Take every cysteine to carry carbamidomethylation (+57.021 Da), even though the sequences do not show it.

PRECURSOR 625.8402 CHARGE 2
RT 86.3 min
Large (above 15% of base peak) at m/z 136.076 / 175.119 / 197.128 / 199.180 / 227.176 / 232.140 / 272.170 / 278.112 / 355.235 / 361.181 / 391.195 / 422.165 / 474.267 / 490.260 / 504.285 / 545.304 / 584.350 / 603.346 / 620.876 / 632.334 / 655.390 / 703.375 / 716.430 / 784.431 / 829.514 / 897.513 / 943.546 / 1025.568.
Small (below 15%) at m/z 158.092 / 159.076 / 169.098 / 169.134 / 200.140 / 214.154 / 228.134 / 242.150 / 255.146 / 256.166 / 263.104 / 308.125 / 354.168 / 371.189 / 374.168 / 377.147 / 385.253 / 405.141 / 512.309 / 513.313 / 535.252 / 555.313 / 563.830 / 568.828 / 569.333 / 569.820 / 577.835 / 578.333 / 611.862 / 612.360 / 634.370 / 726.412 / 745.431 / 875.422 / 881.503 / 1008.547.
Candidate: SGYNILIVTDR
How sure: 0.99
Other candidates: nothing close
Modifications: none | Theoretical neutral mass: 1249.6667 Da | Mass error: -0.6 ppm | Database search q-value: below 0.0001 | Protein match: Glutamate synthase [NADPH] large chain (gltB, Q1LI91) | Measured neutral mass: 1249.666 Da | Residues the ladder does not order: S1-Y3, T9-D10
Peak labels:
136.076  imm Y
158.092  y1-17
175.119  y1
308.125  b3
374.168  y3-17
391.195  y3
405.141  b4-17
422.165  b4
490.260  y4
504.285  int YNIL
535.252  b5
545.304  y9-17^2
603.346  y5
716.430  y6
829.514  y7
943.546  y8
Probably co-isolated: LIQLEAAQLPR [z=2] - b2 227.176, y2 272.170, b3 355.235, y3 385.253, y4 513.313, y5 584.350, y6 655.390, y7 784.431, y8 897.513, y9 1025.568

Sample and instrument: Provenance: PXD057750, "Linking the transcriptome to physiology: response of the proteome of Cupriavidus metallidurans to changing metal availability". Organism of origin: Cupriavidus metallidurans CH34. Sample details: medium: Tris-buffered mineral salt medium with sodium gluconate. Protein digestion was performed with trypsin. Acquisition: HCD on Orbitrap Exploris 480.